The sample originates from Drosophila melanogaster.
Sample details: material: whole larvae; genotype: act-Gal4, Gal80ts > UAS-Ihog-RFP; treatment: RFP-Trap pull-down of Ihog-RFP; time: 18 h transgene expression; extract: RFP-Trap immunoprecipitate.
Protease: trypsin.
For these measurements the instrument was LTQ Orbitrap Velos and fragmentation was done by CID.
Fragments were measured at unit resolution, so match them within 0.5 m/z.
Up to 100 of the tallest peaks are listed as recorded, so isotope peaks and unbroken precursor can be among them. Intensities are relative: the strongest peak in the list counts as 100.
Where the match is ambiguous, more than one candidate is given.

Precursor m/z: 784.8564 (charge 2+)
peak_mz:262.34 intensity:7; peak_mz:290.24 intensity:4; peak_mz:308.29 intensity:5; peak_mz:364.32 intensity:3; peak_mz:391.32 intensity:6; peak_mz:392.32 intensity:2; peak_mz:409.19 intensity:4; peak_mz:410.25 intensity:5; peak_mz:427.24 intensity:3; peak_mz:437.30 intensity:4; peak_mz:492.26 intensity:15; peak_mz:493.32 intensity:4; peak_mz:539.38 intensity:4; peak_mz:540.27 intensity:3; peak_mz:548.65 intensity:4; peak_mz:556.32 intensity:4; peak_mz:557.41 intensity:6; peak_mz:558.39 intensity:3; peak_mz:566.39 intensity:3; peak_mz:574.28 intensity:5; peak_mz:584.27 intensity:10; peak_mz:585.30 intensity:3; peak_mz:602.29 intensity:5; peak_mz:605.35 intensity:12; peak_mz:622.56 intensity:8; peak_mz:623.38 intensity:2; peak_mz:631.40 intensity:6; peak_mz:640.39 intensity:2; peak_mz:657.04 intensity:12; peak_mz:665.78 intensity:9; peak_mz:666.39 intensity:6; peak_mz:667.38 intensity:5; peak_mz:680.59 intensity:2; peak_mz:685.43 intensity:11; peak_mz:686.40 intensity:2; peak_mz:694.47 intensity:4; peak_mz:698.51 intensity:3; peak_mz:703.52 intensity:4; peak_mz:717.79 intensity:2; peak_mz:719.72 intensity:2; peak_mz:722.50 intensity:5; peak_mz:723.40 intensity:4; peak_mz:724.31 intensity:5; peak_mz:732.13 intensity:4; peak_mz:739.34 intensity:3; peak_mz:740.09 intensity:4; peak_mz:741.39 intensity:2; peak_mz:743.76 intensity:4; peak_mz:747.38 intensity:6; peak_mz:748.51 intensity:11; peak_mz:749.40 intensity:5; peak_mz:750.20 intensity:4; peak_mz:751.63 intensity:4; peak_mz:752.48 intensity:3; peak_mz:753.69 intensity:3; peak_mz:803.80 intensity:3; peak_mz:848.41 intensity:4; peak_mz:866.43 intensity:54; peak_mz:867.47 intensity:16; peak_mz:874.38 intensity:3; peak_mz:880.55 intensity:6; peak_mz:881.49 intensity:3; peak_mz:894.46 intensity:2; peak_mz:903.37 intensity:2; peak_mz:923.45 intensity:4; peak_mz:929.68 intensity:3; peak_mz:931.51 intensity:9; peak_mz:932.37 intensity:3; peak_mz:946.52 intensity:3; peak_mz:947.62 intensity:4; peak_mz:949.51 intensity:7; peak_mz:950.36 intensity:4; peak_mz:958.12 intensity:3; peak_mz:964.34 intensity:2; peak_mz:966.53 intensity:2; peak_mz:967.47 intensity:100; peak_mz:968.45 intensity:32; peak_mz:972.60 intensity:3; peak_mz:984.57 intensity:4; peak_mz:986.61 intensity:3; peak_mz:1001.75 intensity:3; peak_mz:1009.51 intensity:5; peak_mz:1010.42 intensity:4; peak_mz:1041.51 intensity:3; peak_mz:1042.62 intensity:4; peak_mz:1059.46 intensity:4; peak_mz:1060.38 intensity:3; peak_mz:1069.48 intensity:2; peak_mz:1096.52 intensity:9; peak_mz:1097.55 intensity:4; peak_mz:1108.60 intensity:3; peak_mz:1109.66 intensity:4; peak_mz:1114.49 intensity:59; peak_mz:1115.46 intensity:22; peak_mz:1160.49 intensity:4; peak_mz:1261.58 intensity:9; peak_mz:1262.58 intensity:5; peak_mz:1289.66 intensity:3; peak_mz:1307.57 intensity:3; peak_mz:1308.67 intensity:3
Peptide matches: {"YGSFFTTC(+57.02)LTESR": "almost certain"}
Modifications: carbamidomethylation on C8 | Precursor mass error: +0.4 ppm | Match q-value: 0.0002 | Measured neutral mass: 1567.698 Da | Order not shown by the fragments: Y1-S3, T7-C8, S12-R13
Annotation: {"308.29": "b3", "391.32": "y3", "427.24": "a4", "492.26": "y4", "493.32": "y4 isotope", "574.28": "a5", "584.27": "b5-H2O", "602.29": "b5", "605.35": "y5", "665.78": "y11-H2O^2", "685.43": "b6-H2O", "686.40": "b6-H2O isotope", "747.38": "y6-H2O", "848.41": "y7-H2O", "866.43": "y7", "867.47": "y7 isotope", "949.51": "y8-H2O", "964.34": "b8", "967.47": "y8", "968.45": "y8 isotope", "1059.46": "b9-H2O", "1060.38": "b9-H2O isotope", "1096.52": "y9-H2O", "1114.49": "y9", "1115.46": "y9 isotope", "1160.49": "b10-H2O", "1261.58": "y10", "1262.58": "y10 isotope", "1289.66": "b11-H2O", "1307.57": "b11"}